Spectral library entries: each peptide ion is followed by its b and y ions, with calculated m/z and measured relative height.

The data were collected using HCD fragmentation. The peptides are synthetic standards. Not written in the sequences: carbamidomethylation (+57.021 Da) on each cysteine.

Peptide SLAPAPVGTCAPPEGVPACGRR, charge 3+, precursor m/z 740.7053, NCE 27
175.119:2 y1
201.123:34 b2
272.160:13 b3
358.685:2 y6++
369.213:3 b4
436.730:2 y8++
440.250:2 b5
549.777:2 y10++
598.304:10 y11++
633.822:4 y12++
713.838:9 y13++
716.362:1 y6
764.361:6 y14++
792.872:39 y15++
842.406:9 y16++
872.452:2 y8
890.933:86 y17++
926.451:16 y18++
974.978:100 y19++
1010.496:23 y20++
1195.600:1 y11

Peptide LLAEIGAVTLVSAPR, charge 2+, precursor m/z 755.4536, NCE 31
175.119:6 y1
227.175:31 b2
272.172:7 y2
298.213:17 b3
343.209:8 y3
427.255:26 b4
430.241:13 y4
529.309:11 y5
540.339:3 b5
542.330:1 y11++
597.361:1 b6
642.393:9 y6
668.398:3 b7
743.441:30 y7
842.509:23 y8
913.547:17 y9
970.568:100 y10
1083.652:32 y11
1212.695:14 y12
1283.732:22 y13

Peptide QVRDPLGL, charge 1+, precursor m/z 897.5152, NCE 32
228.134:4 b2
384.235:22 b3
399.260:20 y4
499.262:100 b4
514.287:4 y5
670.388:5 y6
709.399:4 b6
766.421:12 b7
769.457:3 y7

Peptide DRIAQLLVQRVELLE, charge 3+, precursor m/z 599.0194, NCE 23
148.060:30 y1
261.145:16 y2
292.661:1 b5++
349.203:4 b6++
374.229:4 y3
405.745:7 b7++
455.279:4 b8++
493.287:1 y8++
503.271:1 y4
584.315:3 b5
597.359:4 b10++
646.893:7 b11++
697.399:8 b6
711.415:38 b12++
758.441:2 y6
767.957:100 b13++
810.483:7 b7
824.499:90 b14++
886.499:5 y7
985.568:6 y8

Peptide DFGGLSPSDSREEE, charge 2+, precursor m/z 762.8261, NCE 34
148.060:7 y1
263.103:21 b2
320.124:21 b3
377.146:50 b4
474.699:22 y8++
490.230:11 b5
518.215:6 y9++
562.247:4 y4
577.262:7 b6
649.279:52 y5
764.306:7 y6
851.338:13 y7
948.391:100 y8
1035.422:69 y9
1148.507:9 y10
1205.528:7 y11
1262.550:11 y12

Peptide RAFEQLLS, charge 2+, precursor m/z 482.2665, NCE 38
106.050:5 y1
219.134:6 y2
228.146:3 b2
252.632:3 b4++
316.661:2 b5++
375.214:13 b3
504.257:41 b4
632.315:100 b5
745.399:48 b6
858.483:1 b7

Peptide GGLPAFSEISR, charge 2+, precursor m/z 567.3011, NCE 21
228.134:5 b3
396.224:2 b5
453.738:100 y8++
510.280:4 y9++
543.293:2 b6
591.310:3 y5
738.378:4 y6
809.415:2 y7
906.468:12 y8

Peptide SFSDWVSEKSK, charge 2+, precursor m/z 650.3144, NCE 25
147.113:7 y1
234.145:17 y2
235.108:63 b2
322.140:14 b3
362.240:16 y3
432.235:7 y7++
437.167:27 b4
489.748:8 y8++
491.282:8 y4
533.264:95 y9++
578.314:65 y5
606.798:19 y10++
623.246:16 b5
677.383:56 y6
722.314:11 b6
809.346:2 b7
863.462:49 y7
938.389:4 b8
978.489:32 y8
1065.521:100 y9
1153.516:6 b10